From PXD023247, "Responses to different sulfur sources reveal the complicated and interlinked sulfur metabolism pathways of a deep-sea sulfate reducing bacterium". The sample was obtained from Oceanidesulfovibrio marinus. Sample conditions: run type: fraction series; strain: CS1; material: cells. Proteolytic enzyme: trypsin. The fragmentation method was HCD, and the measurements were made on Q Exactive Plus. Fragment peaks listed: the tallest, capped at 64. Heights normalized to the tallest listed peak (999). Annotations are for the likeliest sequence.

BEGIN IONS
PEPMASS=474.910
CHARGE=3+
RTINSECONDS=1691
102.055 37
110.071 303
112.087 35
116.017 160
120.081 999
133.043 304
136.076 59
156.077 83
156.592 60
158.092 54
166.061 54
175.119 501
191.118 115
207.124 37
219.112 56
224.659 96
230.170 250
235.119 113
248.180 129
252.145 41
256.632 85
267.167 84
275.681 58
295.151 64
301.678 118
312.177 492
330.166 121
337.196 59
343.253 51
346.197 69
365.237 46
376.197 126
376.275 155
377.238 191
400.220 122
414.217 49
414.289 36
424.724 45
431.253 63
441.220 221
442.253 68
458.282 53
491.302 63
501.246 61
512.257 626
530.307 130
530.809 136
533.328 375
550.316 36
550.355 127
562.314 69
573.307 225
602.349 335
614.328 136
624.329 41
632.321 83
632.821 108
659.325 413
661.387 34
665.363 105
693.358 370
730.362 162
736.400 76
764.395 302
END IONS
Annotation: 120.081 immonium F; 512.257 y4; 175.119 y1; 312.177 y2; 659.325 y5; 533.328 b3; 693.358 b4; 133.043 immonium C(cam); 110.071 immonium H; 764.395 b5; 230.170 whole tag; 441.220 y3; 377.238 b1; 730.362 y6; 330.166 y5^2; 191.118 AF-CO internal; 665.363 a4; 256.632 y4^2; 736.400 a5; 295.151 y2-NH3; 156.592 y2^2; 219.112 AF internal; 158.092 y1-NH3; 102.055 immonium E; 112.087 immonium R-NH3
Top hit: (tmt)-FVGC(cam)AFAEHR (confidence 99%)
Calculated mass: 1421.7077 Da; Bond coverage: 8 of 9; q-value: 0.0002; Neutral mass: 1421.708 Da